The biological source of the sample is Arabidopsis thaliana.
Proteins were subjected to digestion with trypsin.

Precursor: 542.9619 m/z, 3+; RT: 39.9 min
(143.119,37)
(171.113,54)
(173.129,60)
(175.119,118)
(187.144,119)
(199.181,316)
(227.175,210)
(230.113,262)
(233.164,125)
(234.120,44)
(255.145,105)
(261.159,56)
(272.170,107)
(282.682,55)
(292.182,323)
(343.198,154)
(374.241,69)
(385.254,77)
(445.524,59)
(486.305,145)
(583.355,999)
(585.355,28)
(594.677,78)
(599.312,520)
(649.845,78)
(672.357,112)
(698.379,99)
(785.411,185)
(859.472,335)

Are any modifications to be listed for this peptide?
No, there is none to report.

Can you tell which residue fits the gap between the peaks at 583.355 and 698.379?
Observed difference: 115.024. Matching residue: aspartate (D). Residue mass: 115.027.

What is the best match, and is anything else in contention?
1) TQILTDVASDPTLPR, 99%

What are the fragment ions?
583.355 y5, 292.182 y5 2+, 199.181 internal-IL-CO, 230.113 b2, 227.175 internal-IL, 785.411 y7, 343.198 b3, 486.305 y4, 175.119 y1, 672.357 b6, 272.170 y2, 255.145 y2-NH3, 698.379 y6, 385.254 y3, 171.113 internal-VA, 143.119 internal-VA-CO

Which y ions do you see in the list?
y1, y2, y3, y4, y5, y6 and y7.

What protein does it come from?
DNA-directed RNA polymerases II, IV and V subunit 9A (NRPB9A, Q6NLH0), residues 56 to 70; number of other genes with the same peptide: 1.

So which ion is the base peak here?
The annotation at m/z 583.355 is y5, which stands for the last 5 residues (PTLPR), charge 1+.

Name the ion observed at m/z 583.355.
Ion: y5. m/z: 583.355. Corresponds to the last 5 residues (PTLPR), charge 1+.